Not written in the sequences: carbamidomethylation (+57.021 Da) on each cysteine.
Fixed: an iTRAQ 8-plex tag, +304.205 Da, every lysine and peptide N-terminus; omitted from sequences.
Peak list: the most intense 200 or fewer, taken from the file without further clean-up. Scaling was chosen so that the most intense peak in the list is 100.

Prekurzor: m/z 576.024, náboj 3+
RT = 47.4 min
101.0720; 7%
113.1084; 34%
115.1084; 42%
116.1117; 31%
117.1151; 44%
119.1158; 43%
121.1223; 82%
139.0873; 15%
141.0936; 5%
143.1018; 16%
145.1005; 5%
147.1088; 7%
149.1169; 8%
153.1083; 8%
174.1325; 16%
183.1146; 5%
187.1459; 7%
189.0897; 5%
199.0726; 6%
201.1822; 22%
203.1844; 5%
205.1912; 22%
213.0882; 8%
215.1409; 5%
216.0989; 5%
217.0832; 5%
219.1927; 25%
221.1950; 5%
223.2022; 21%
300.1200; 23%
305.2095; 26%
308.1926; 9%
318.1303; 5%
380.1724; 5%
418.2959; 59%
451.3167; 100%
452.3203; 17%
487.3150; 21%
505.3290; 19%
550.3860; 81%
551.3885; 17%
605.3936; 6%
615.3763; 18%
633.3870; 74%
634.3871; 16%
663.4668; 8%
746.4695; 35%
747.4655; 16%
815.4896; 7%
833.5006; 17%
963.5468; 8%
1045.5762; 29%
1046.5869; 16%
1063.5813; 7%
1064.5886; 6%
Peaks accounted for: y1 +K 451.3167, y2 +V 550.3860, y3 +L 663.4668, b1 +L 418.2959, b2 +S 505.3290, b3 +Q 633.3870, b4 +L 746.4695, b5 +S 833.5006, b7 +ET 1063.5813, b2-H2O 487.3150, b3-H2O 615.3763, b5-H2O 815.4896, b7-H2O 1045.5762, a3 605.3936, internal SE-H2O 199.0726, internal SQ 216.0989, internal SE 217.0832, internal SET-H2O 300.1200, internal SET 318.1303, immonium Q 101.0720, whole tag 305.2095, reporter 113.1084, reporter 115.1084, reporter 116.1117, reporter 117.1151, reporter 119.1158, reporter 121.1223, y1 M+1 452.3203, y2 M+1 551.3885, b3 M+1 634.3871, b7-H2O M+1 1046.5869, b7 M+1 1064.5886
Rank 1: LSQLSETLVK, firm, 99%
Modified residues: only the fixed ones | Formula: C63[13C]14H136N18[15N]2O23 | Monoisotopic mass: 1725.0498 Da | Explained intensity: 79% | Source protein: GST omega 1 (A0A1X8VCG9)

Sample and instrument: Proteins were digested with trypsin. Recorded on Q Exactive.